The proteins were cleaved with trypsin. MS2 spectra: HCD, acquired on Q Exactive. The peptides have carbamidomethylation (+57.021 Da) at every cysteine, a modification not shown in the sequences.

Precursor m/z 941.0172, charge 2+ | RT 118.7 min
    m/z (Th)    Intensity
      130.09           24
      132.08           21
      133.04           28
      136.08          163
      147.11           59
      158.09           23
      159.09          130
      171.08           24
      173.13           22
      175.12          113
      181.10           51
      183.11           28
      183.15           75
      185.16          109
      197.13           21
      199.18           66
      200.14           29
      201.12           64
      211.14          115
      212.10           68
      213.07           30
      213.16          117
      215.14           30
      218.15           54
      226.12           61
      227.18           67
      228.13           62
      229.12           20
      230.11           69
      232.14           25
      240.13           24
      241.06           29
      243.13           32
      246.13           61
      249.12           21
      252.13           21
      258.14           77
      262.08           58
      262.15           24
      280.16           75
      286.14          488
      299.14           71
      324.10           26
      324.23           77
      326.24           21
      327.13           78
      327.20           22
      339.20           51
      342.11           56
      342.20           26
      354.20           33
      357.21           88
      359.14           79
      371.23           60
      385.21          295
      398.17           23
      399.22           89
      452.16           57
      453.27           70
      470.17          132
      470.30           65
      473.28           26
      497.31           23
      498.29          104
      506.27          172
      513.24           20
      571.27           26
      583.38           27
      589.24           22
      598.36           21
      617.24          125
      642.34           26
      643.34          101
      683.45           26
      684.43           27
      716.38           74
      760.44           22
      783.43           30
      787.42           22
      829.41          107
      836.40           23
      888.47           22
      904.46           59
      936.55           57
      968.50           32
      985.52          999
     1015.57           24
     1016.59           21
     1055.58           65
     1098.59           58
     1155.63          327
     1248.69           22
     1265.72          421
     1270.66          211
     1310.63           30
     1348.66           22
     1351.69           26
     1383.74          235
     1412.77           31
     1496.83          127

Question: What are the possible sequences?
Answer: GDLVILDGIPTAGWLQGR, 99%

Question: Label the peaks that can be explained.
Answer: 158.09 -> y1-NH3 | 159.09 -> imm(W) | 175.12 -> y1 | 183.15 -> int(IP-CO) | 185.16 -> int(LV-CO) | 199.18 -> int(IL-CO) | 201.12 -> int(DL-CO) | 211.14 -> int(IP) | 212.10 -> int(TAG-H2O) | 213.16 -> int(LV) | 227.18 -> int(IL) | 229.12 -> int(DL) | 230.11 -> int(TAG) | 232.14 -> y2 | 258.14 -> a3 | 286.14 -> b3 | 326.24 -> int(LVI) | 342.20 -> int(ILD) | 357.21 -> a4 | 385.21 -> b4 | 399.22 -> int(ILDG) | 470.30 -> a5 | 473.28 -> y4 | 498.29 -> b5 | 513.24 -> int(PTAGW) | 642.34 -> y5-NH3 | 716.38 -> y6 | 783.43 -> b8 | 787.42 -> y7 | 888.47 -> y8 | 968.50 -> y9-NH3 | 985.52 -> y9 | 1155.63 -> y11 | 1270.66 -> y12 | 1383.74 -> y13 | 1496.83 -> y14

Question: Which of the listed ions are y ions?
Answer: y1, y2, y4, y6, y7, y8, y9, y11, y12, y13 and y14.

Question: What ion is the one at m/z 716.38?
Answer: Ion y6 is the peak at m/z 716.38: the last 6 residues (GWLQGR), charge 1+.